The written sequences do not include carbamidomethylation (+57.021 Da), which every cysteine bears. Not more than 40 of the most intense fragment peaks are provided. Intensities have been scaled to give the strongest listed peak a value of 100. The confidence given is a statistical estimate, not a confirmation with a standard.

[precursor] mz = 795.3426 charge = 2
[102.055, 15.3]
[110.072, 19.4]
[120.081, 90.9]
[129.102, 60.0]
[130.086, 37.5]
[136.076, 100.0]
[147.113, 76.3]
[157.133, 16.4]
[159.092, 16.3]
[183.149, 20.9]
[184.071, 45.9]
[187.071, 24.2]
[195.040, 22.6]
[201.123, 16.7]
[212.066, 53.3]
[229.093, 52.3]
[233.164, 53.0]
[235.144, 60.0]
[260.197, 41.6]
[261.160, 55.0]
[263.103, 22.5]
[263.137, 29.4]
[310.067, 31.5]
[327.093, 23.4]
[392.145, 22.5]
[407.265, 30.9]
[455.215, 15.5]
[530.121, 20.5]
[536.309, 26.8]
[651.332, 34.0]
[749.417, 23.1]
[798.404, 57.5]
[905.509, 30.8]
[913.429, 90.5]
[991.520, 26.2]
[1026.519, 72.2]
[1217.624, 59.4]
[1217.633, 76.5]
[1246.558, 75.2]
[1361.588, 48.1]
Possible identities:
  NNDGM[Dioxidation]LDFDEFLK [probable]
Mass error: -0.6 ppm
Explained intensity: 61%
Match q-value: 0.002
Protein: Troponin C, skeletal muscle (tnnc2.2, Q9I8U8)
Fragment annotation: 120.081 = imm(F) | 913.429 = y7 | 147.113 = y1 | 1246.558 = y10 | 1026.519 = y8 | 129.102 = y1-H2O | 798.404 = y6 | 261.160 = internal FL | 212.066 = b2-NH3 | 233.164 = internal FL-CO | 229.093 = b2 | 1361.588 = y11 | 260.197 = y2 | 130.086 = y1-NH3 | 651.332 = y5 | 407.265 = y3 | 536.309 = y4 | 327.093 = b3-NH3 | 392.145 = internal FDE | 263.103 = internal DF | 102.055 = imm(E)

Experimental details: Sample origin: Danio rerio. Conditions of this sample: material: larval heads. Digestion was done with trypsin. Instrument of acquisition: Q Exactive. Multiply charged fragments may be listed at their singly charged m/z, since the data were charge-deconvoluted.